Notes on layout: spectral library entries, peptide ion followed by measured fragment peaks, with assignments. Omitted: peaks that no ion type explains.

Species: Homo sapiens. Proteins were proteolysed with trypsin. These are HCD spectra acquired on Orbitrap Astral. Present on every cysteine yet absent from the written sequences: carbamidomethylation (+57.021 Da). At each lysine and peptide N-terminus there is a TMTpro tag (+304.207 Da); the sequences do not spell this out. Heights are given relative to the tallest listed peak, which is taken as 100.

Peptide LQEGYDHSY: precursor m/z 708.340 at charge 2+
110.071 = 100 <imm. H>
225.098 = 9 <internal HS>
253.092 = 6 <internal DH>
305.213 = 6 <whole tag>
340.123 = 4 <internal DHS>
388.165 = 11 <y3-18>
390.306 = 17 <a1>
406.173 = 6 <y3>
418.299 = 17 <b1>
521.199 = 5 <y4>
546.358 = 13 <b2>
574.290 = 11 <b7^2>
608.792 = 7 <b8-18^2>
617.804 = 11 <b8^2>
675.396 = 19 <b3>
732.419 = 24 <b4>
1010.520 = 56 <b6>
Reliability: near certain, 99%